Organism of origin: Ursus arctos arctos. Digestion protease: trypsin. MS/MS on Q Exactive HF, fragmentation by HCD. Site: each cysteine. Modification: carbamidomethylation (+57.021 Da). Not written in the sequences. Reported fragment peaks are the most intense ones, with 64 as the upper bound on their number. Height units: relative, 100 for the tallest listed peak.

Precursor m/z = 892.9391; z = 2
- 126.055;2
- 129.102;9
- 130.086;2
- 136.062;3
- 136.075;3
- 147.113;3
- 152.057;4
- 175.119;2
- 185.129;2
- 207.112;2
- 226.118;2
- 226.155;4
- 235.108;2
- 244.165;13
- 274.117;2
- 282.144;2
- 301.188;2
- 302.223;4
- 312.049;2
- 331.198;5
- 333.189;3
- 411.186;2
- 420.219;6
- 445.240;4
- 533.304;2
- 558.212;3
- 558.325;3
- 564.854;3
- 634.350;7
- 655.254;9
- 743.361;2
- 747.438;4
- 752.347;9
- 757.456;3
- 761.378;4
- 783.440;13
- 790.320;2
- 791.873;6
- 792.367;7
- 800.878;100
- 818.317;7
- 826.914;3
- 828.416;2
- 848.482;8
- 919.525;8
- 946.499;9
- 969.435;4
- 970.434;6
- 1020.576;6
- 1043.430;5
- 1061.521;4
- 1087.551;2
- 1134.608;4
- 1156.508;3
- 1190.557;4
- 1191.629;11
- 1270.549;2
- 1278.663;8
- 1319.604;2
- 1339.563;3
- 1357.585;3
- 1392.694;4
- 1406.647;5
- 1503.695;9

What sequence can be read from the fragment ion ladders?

With a charge of 2+, the precursor at m/z 892.9391 amounts to 1783.864 Da as a neutral molecule.

y-ion series, C-terminus onward, starting at 19.018 (water plus a proton):
y1 147.113: +128.095 = K
y2 244.165: +97.052 = P
y3 331.198: +87.033 = S
y4 445.240: +114.042 = N
y5 558.325: +113.085 = L/I
y7 783.440: +225.115 = possibly P + Q (order not shown)
y8 946.499: +163.059 = Y
y9 1061.521: +115.022 = D
y10 1190.557: +129.036 = E
y11 1319.604: +129.047 = E
y12 1406.647: +87.043 = S
y13 1503.695: +97.048 = P
Delta mass, final y ion to intact peptide (MH+): 281.18 = a gap that this step does not resolve

Sequence with mass gaps: <gap 281.18>PSEEDY<gap 225.115>LNSPK. Leu and Ile weigh the same, so both are written L.

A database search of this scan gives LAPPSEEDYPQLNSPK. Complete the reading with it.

- LAP: calculated 281.174, observed 281.18
- PQ: calculated 225.111, observed 225.115
Whole peptide: calculated 1783.863 Da, measured 1783.864.

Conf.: 99%
Fragment matches: 129.102 y1-H2O | 130.086 y1-NH3 | 136.075 immonium Y | 147.113 y1 | 185.129 b2 | 226.118 int PQ | 226.155 y2-H2O | 244.165 y2 | 282.144 int PPS | 331.198 y3 | 411.186 int PPSE | 445.240 y4 | 558.325 y5 | 655.254 int PPSEED | 752.347 y13^2+ | 783.440 y7 | 791.873 y14-H2O^2+ | 792.367 y14-NH3^2+ | 800.878 y14^2+ | 946.499 y8 | 1061.521 y9 | 1190.557 y10 | 1319.604 y11 | 1406.647 y12 | 1503.695 y13